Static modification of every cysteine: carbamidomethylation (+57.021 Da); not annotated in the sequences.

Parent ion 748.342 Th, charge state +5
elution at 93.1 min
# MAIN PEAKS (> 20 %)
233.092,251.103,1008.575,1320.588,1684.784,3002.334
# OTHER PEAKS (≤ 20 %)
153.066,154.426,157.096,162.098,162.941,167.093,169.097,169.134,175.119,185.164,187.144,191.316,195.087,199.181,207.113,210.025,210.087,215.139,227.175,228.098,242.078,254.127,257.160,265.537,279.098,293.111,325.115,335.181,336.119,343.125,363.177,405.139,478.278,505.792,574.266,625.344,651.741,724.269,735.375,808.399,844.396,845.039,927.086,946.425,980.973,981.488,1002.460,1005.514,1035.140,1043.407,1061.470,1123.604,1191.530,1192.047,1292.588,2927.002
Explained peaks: 175.119 -> y1 +R, 478.278 -> y4 +GFV, 625.344 -> y5 +F, 1008.575 -> y8 +NRL, 1123.604 -> y9 +D, 1684.784 -> y14, 1320.588 -> y22(2+), 3002.334 -> y26, 279.098 -> b2 +YD, 336.119 -> b3 +G, 257.160 -> y2-17, 405.139 -> b4-18, 251.103 -> a2, 167.093 -> GH-28 internal, 169.097 -> PA internal, 187.144 -> TI-28 internal, 195.087 -> GH internal, 215.139 -> TI internal, 293.111 -> YE internal, 363.177 -> PAGH internal
Candidate peptides: {"YDGSTIVPAGHGSDYEEFKSQCADDNRLFGFVR": "fairly confident, 90%"}
Formula: C163H237N45O55S; Share of listed intensity explained: 65%; Bonds covered: 10 of 32; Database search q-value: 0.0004; Order not fixed by the main ion series: Y1-D2, S4-V7, P8-H11, G12-K19, S20-D24, N26-L28, G30-V32

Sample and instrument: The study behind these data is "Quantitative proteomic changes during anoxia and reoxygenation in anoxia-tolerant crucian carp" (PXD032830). Digested with trypsin. Instrument | Q Exactive.